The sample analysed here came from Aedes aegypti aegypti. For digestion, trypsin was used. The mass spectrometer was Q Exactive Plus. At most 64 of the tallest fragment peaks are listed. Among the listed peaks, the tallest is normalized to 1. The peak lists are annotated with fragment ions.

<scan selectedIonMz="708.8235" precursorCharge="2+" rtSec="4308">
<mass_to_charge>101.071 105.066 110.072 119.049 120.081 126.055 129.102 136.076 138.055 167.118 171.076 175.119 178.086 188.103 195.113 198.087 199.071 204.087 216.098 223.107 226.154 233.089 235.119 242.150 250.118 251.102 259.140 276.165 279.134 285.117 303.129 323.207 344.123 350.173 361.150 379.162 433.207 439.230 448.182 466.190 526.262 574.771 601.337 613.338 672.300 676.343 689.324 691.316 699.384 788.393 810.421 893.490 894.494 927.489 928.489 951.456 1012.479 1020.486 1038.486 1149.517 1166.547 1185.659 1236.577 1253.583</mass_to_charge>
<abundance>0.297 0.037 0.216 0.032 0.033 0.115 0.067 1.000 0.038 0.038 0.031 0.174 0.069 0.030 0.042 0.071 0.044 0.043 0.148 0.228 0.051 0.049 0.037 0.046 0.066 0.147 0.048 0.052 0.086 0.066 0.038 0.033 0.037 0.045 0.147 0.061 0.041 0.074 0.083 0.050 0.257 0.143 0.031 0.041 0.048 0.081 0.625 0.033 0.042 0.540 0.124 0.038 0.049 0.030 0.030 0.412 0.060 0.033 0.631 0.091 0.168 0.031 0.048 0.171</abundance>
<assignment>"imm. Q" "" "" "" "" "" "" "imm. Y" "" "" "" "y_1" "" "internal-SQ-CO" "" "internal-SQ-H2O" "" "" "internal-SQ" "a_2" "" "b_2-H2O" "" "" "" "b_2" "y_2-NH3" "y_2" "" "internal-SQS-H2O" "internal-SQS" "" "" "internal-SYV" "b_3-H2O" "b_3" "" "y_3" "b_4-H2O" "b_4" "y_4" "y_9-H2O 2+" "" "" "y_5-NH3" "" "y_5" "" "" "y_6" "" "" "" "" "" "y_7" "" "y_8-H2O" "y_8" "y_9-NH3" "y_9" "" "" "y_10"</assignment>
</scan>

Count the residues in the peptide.
11 amino acid residues.

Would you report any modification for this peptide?
No, nothing to report.

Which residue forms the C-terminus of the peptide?
Arginine, symbol R.

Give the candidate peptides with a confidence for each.
YSQSYVYSYTR (confidence 99%)

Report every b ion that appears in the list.
b2, b3 and b4.

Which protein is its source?
carboxylesterase (AaeL_AAEL005198, Q17AV2), residues 467 to 477 (not unique: other genes encoding it, 2).

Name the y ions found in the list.
y1, y2, y3, y4, y5, y6, y7, y8, y9 and y10.